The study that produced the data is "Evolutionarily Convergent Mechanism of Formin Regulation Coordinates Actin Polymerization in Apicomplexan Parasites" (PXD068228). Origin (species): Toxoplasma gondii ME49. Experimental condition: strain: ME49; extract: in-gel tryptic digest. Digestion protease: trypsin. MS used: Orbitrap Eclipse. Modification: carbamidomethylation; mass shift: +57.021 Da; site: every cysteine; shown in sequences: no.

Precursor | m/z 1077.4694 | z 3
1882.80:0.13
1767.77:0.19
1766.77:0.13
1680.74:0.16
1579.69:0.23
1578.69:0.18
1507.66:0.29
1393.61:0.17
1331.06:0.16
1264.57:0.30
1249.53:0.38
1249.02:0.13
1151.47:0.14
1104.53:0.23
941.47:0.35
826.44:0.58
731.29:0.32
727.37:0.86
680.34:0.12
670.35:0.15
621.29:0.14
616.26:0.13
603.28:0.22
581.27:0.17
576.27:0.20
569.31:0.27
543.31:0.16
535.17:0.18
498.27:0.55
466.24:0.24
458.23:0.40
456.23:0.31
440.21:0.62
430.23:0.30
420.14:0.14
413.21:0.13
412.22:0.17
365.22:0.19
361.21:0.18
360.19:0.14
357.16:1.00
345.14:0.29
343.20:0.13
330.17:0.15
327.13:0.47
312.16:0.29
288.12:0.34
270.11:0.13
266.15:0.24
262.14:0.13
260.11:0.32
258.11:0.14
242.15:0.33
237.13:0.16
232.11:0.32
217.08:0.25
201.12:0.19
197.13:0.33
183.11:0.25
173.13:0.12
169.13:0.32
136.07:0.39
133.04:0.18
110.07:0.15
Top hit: ISEAGLYPVCVCDSTANECYDVGTAHVDK [0.85]
Mods: only the fixed ones | Chemical formula: C135H208N36O50S3 | Monoisotopic mass: 3229.4002 Da | Share of listed intensity explained: 79% | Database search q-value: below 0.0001 | Protein: Cysteine repeat modular protein B (TGRH88_015880, A0A7J6KC99) | Observed mass: 3229.386 Da
Annotation: 357.16 PVC internal; 727.37 y7; 440.21 b5-H2O; 826.44 y8; 498.27 y4; 458.23 b5; 136.07 Imm-Y; 941.47 y9; 288.12 SEA internal; 242.15 AGL internal; 197.13 PV internal; 232.11 VC-CO internal; 731.29 PVCVCD internal; 169.13 PV-CO internal; 260.11 VC internal; 456.23 PVCV internal; 430.23 a5; 1264.57 y11; 312.16 b3-H2O; 345.14 SEAG internal; 1507.66 y13; 569.31 y5; 183.11 b2-H2O; 217.08 SE internal; 1104.53 y10; 1579.69 y14 13C; 201.12 b2; 1767.77 y16 13C; 133.04 Imm-C(cam); 535.17 CVCD internal; 361.21 y3; 1578.69 y14; 1393.61 y12; 237.13 HV internal; 110.07 Imm-H; 670.35 y6; 330.17 b3; 420.14 CVC internal; 360.19 YPV internal; 258.11 EAG internal; 270.11 SEA-H2O internal; 616.26 PVCVC internal; 262.14 y2; 1766.77 y16; 1249.02 y22++; 343.20 y3-H2O; 173.13 a2